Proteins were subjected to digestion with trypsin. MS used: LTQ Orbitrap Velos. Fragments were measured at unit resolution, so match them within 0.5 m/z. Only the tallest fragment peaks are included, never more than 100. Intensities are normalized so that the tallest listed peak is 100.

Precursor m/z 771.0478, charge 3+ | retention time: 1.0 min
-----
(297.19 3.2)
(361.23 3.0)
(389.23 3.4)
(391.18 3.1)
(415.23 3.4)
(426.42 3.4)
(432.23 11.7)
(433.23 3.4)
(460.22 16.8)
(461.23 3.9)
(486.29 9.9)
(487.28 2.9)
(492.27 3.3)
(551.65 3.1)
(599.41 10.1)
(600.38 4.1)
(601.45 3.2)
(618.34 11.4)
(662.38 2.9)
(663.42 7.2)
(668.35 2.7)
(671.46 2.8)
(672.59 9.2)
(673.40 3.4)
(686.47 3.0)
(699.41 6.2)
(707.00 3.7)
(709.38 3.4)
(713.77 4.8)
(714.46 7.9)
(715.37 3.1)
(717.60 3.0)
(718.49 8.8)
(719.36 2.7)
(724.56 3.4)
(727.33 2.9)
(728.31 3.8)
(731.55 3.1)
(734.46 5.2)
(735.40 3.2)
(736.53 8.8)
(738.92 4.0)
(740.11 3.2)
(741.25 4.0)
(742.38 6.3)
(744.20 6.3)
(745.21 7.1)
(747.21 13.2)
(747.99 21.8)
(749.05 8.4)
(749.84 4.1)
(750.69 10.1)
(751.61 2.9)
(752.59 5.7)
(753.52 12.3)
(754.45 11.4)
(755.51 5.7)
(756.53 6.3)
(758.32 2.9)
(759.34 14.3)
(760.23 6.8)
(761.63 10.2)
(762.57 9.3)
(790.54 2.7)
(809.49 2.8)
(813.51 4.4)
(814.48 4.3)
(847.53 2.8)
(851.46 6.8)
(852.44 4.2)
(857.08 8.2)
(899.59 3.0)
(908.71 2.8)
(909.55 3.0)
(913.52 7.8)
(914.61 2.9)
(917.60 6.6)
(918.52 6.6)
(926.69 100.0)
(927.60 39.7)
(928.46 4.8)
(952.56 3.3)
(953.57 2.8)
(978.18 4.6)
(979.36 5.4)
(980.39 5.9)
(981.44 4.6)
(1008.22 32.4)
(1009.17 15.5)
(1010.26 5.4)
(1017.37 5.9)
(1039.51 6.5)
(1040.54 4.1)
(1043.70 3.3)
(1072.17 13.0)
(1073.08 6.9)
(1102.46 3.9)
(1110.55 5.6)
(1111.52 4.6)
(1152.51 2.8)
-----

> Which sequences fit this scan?
APGAYPQQSMAVASTHDLPTLR
Estimated confidence: high
Close rivals: none close

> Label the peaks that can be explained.
  297.19 b4
  389.23 y3
  432.23 a5
  460.22 b5
  461.23 b5 iso1
  486.29 y4
  487.28 y4 iso1
  599.41 y5
  600.38 y5 iso1
  618.34 y17³⁺
  672.59 y18³⁺
  714.46 y6
  715.37 y6 iso1
  813.51 b8
  851.46 y7
  852.44 y7 iso1
  857.08 b17²⁺
  926.69 y17²⁺
  952.56 y8
  1008.22 y18²⁺
  1039.51 y9
  1040.54 y9 iso1
  1072.17 y20²⁺
  1102.46 b11
  1110.55 y10
  1111.52 y10 iso1